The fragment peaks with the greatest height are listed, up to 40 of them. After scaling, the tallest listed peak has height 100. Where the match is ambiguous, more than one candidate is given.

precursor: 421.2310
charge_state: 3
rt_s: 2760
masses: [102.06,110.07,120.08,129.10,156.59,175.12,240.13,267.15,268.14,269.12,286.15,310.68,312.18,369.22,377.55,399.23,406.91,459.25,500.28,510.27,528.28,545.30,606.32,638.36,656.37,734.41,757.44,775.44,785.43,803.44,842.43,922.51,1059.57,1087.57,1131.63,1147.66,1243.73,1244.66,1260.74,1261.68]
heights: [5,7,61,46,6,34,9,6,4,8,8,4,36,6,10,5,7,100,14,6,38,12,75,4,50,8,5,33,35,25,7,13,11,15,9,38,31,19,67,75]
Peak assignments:
175.12,y1
312.18,y2
156.59,y2^2
459.25,y3
606.32,y4
734.41,y5
286.15,b2
399.23,b3
528.28,b4
656.37,b5
803.44,b6
1087.57,b8
268.14,b2-H2O
269.12,b2-NH3
510.27,b4-H2O
638.36,b5-H2O
785.43,b6-H2O
102.06,a1
500.28,a4
775.44,a6
1059.57,a8
1261.68,precursor
110.07,imm H
120.08,imm F
Leading candidate: ERLEKFFHR (very high, 99%)
PTMs: none | Molecular formula: C58H88N18O14 | Precursor mass error: -1.2 ppm | Cleavages seen: 7 of 8 | Organism: Homo sapiens | Precursor neutral mass: 1260.671 Da | Residues whose order the peaks leave open: E1-R2

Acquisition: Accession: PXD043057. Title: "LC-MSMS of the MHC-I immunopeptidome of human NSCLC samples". Taxon: Homo sapiens. Conditions of this sample: material: lung tumor tissue; clinical group: non-small cell lung carcinoma; extract: MHC class I immunoprecipitation (W6/32), eluted peptides. The peptides under study were measured in the absence of a protease digestion step. Acquisition was done on orbitrap.